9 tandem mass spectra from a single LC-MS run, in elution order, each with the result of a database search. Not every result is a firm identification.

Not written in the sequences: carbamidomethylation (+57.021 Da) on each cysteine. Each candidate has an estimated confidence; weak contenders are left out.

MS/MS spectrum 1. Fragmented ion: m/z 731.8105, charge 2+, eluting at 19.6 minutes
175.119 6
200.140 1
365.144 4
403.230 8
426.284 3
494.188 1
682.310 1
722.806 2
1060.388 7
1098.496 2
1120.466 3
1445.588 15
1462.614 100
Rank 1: NIDEHANEDVER with a sodium ion in place of a proton (+21.982 Da); the site is not settled
P(correct): 0.40
Lower-ranked matches: none
Interpreted peaks:
175.119	y1
200.140	a2
365.144	b3
403.230	y3
494.188	b4
722.806	p-H2O++
1060.388	b9
1098.496	y9
1462.614	p

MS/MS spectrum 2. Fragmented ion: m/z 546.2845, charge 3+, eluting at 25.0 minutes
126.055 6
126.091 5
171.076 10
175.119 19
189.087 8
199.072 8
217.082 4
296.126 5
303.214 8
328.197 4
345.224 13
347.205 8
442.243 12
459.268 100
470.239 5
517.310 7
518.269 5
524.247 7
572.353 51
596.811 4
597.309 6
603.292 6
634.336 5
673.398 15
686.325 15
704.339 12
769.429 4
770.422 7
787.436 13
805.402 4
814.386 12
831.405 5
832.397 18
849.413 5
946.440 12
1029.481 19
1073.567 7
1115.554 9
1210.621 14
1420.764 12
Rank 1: ESPLHGTQNTINK(ac)R
P(correct): 0.90
Lower-ranked matches: none
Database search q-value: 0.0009
Organism: Gallus gallus
Interpreted peaks:
126.091	Imm-K(ac)-NH3
175.119	y1
189.087	a2
199.072	b2-H2O
217.082	b2
296.126	b3-H2O
328.197	y2-NH3
345.224	y2
442.243	y3-NH3
459.268	y3
524.247	b10-H2O++
572.353	y4
596.811	y10-H2O++
597.309	y10-NH3++
603.292	b6-H2O
673.398	y5
704.339	b7-H2O
769.429	y6-H2O
770.422	y6-NH3
787.436	y6
832.397	b8-H2O
946.440	b9-H2O
1073.567	y9
1210.621	y10
1420.764	y12

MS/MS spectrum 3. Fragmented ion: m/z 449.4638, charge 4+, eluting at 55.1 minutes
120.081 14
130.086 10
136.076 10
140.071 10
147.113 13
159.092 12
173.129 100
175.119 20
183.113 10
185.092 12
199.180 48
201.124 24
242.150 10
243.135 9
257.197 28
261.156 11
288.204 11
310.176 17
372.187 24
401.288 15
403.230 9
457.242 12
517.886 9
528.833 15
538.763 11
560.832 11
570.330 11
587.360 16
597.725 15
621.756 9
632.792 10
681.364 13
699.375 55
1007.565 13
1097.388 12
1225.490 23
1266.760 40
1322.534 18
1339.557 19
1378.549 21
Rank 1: IIQTPGLWESENQNK, carrying a calcium ion in place of two protons (+37.947 Da) at an undetermined site
P(correct): 0.40
Lower-ranked matches: none
Interpreted peaks:
130.086	y1-NH3
147.113	y1
159.092	Imm-W
199.180	a2
261.156	y2
372.187	y3-NH3
621.756	y10++
1225.490	y10-NH3
1322.534	y11-NH3
1339.557	y11

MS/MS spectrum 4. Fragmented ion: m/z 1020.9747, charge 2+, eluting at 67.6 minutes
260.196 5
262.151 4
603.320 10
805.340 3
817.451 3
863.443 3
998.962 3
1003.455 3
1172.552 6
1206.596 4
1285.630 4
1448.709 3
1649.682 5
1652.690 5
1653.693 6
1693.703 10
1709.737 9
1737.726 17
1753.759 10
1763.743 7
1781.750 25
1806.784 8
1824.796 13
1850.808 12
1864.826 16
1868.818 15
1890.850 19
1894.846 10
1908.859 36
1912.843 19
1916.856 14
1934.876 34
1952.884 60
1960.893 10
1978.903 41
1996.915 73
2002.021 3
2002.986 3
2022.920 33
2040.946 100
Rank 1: no reliable match

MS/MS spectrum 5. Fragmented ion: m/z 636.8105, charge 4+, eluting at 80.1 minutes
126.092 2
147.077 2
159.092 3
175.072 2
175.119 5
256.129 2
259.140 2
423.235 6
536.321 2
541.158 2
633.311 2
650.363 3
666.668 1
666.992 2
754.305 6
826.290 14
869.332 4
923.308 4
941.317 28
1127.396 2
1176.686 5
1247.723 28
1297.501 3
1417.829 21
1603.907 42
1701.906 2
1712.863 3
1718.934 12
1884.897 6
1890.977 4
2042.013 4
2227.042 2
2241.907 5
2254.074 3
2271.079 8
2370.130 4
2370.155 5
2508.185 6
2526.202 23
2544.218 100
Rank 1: no reliable match

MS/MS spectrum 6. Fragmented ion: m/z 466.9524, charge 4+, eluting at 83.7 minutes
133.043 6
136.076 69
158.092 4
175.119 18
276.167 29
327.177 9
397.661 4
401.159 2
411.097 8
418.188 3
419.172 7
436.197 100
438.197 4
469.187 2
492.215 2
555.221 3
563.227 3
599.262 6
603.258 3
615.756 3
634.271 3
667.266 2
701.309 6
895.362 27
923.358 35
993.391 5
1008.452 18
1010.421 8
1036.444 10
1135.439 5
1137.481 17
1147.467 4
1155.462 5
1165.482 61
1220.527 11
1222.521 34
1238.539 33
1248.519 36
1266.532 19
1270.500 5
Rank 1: LDNWLNELETYCTR with a calcium ion in place of two protons (+37.947 Da) (unlocalised)
P(correct): 0.90
Lower-ranked matches: none
Interpreted peaks:
133.043	Imm-C(cam)
136.076	Imm-Y
158.092	y1-NH3
175.119	y1
276.167	y2
418.188	y3-H2O
419.172	y3-NH3
436.197	y3
555.221	y8++
599.262	y4
895.362	a7
923.358	b7
1008.452	a8
1036.444	b8
1147.467	b9-H2O
1165.482	b9
1238.539	a10
1248.519	b10-H2O
1266.532	b10

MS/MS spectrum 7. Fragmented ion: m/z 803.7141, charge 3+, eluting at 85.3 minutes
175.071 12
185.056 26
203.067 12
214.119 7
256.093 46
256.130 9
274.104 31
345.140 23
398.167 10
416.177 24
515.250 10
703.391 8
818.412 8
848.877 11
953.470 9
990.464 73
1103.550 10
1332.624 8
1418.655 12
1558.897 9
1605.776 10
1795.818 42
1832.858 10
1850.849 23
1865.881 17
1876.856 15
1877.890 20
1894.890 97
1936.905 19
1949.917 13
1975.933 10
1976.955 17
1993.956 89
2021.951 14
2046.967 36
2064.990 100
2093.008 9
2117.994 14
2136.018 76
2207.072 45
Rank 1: DSAAAVVVYDITNVNSFQQTTK, carrying a calcium ion in place of two protons (+37.947 Da) at an undetermined site
P(correct): 0.40
Lower-ranked matches: none
Interpreted peaks:
175.071	a2
185.056	b2-H2O
203.067	b2
214.119	int NV
256.093	b3-H2O
274.104	b3
345.140	b4
398.167	b5-H2O
416.177	b5
515.250	b6
848.877	y14++
953.470	y8
1795.818	y15
1894.890	y16
1975.933	y17-H2O
1993.956	y17
2046.967	y18-H2O
2064.990	y18
2136.018	y19
2207.072	y20

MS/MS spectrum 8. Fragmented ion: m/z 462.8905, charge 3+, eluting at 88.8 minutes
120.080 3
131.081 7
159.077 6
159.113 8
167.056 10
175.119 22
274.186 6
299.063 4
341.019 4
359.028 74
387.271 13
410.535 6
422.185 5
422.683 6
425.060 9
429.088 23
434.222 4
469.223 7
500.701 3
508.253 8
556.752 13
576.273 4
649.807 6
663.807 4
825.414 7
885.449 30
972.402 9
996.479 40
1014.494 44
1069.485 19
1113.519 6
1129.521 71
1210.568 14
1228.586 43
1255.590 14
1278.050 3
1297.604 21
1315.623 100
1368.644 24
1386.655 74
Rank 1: ASVDELFAEIVR with a calcium ion in place of two protons (+37.947 Da); the site is not settled
P(correct): 0.90
Lower-ranked matches: none
Organism: Homo sapiens
Interpreted peaks:
120.080	Imm-F
131.081	a2
159.077	b2
175.119	y1
274.186	y2
387.271	y3
556.752	y9-NH3++
649.807	y11-NH3++
996.479	y8-H2O
1014.494	y8
1129.521	y9
1210.568	y10-H2O
1228.586	y10
1297.604	y11-H2O
1315.623	y11
1386.655	p

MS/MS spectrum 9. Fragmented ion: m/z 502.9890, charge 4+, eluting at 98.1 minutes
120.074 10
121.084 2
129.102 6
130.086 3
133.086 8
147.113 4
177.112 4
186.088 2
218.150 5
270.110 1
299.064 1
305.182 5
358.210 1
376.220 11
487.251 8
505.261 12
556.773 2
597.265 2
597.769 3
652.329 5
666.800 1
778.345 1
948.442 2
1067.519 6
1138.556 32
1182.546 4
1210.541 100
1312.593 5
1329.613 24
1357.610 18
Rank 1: GQLLAEQLGFDFFEASAK and a calcium ion in place of two protons (+37.947 Da), position not fixed by the fragments
P(correct): 0.90
Lower-ranked matches: none
Organism: Homo sapiens
Interpreted peaks:
129.102	y1-H2O
130.086	y1-NH3
147.113	y1
186.088	b2
218.150	y2
305.182	y3
358.210	y4-H2O
376.220	y4
487.251	y5-H2O
505.261	y5
652.329	y6
778.345	b7
948.442	b9
1182.546	a11
1210.541	b11
1329.613	a12
1357.610	b12

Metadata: Species listed for the study: Homo sapiens and Mus musculus. Enzymatic digestion was performed using trypsin. MS used: Q Exactive.